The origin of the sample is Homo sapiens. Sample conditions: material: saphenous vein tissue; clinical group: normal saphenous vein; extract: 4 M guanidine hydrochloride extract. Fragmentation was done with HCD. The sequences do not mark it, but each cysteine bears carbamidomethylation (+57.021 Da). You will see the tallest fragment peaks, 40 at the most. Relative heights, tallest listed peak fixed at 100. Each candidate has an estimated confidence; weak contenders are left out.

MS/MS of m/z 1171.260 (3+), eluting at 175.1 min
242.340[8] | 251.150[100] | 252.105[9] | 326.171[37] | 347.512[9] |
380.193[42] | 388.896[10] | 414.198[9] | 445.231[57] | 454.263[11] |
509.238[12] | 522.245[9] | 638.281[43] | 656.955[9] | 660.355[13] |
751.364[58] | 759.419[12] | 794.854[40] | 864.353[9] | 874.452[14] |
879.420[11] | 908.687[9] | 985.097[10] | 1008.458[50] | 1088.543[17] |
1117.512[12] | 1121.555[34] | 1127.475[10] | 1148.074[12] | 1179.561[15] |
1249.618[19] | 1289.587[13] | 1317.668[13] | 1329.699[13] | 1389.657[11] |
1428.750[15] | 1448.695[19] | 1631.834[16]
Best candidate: LHEEEIQELQAQIQEQHVQIDVDVSKPDLT, 99%
PTMs: none; Chemical formula: C151H243N41O55; Calculated mass: 3510.7478 Da; Backbone bonds with an ion: 17 of 29; Taxon: Homo sapiens
Annotated peaks: 251.15 -> b2 | 326.17 -> internal-PDL | 380.19 -> b3 | 445.23 -> y4 | 454.26 -> internal-KPDL | 509.24 -> b4 | 638.28 -> b5 | 660.36 -> y6 | 751.36 -> b6 | 759.42 -> y7 | 874.45 -> y8 | 879.42 -> b7 | 1008.46 -> b8 | 1088.54 -> y10 | 1121.56 -> b9 | 1249.62 -> b10 | 1329.70 -> y12 | 1428.75 -> y13 | 1448.70 -> b12